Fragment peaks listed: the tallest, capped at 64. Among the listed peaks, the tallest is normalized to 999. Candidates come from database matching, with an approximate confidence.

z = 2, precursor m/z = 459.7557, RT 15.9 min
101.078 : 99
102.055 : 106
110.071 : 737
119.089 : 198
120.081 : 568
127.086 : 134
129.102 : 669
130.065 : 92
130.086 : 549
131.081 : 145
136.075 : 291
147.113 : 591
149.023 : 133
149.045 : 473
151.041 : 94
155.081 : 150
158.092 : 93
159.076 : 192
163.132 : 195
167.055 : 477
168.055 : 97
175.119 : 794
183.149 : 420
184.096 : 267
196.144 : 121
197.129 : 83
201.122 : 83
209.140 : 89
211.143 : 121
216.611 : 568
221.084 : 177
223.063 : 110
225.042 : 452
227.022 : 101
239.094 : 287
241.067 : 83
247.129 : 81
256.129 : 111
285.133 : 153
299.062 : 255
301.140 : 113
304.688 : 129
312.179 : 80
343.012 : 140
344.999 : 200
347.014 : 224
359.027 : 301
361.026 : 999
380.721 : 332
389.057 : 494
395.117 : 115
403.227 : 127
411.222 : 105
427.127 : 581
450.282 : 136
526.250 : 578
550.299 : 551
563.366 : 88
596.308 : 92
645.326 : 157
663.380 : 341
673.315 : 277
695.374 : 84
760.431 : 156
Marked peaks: 175.12 (y1), 403.23 (y2), 550.30 (y3), 663.38 (y4), 760.43 (y5), 380.72 (y5++), 159.08 (b2), 256.13 (b3), 158.09 (y1-NH3), 131.08 (a2), 120.08 (immonium F)
Top candidate: TGPLFK(succ)R
P(correct): 0.99
Formula: C42H67N11O12
Share of listed intensity explained: 20%
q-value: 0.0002
Protein match: Glutamate receptor ionotropic, NMDA 1 (Grin1, P35438)
Position in protein: 317-323
Species: Mus musculus
Precursor neutral mass: 917.497 Da

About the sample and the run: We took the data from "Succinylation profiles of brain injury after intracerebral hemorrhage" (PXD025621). Taxon: Mus musculus. The sample: strain: C57BL/6; material: brain tissue; treatment: sham (saline injection); time: 3 days after surgery; extract: succinyllysine-enriched peptides. Enzymatic digestion was performed using trypsin. Fragmentation: HCD; instrument: Q Exactive HF.